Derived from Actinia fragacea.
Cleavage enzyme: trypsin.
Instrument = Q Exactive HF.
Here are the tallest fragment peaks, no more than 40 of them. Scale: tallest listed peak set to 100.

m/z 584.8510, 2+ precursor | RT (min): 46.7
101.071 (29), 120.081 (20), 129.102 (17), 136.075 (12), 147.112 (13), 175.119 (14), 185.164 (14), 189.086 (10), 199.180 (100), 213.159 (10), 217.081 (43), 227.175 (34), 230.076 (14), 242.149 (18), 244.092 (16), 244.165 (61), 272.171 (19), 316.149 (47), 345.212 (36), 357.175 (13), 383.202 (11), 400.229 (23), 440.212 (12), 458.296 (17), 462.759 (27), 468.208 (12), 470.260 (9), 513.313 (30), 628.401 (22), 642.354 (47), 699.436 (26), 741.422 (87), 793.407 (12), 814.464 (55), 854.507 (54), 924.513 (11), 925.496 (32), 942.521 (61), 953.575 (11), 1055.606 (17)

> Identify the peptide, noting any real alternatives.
{"ILQDAGILTPK": "99%"}

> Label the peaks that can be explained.
y1 at 147.112; y2 at 244.165; y3 at 345.212; y4 at 458.296; y6 at 628.401; y7 at 699.436; y8 at 814.464; y9 at 942.521; y10 at 1055.606; b2 at 227.175; b4 at 470.260; y1-H2O at 129.102; y9-H2O at 924.513; y9-NH3 at 925.496; y9-H2O++ at 462.759; a2 at 199.180; internal LQ at 242.149; internal QD at 244.092; internal LQD at 357.175; Q immonium at 101.071

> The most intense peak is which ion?
At m/z 199.180: a2, corresponding to the first 2 residues (IL), charge 1+, minus CO.

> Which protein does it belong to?
Succinate--CoA ligase [ADP-forming] subunit beta, mitochondrial (LOC116286396, A0A6P8GWZ0, Actinia tenebrosa), residues 51 to 61.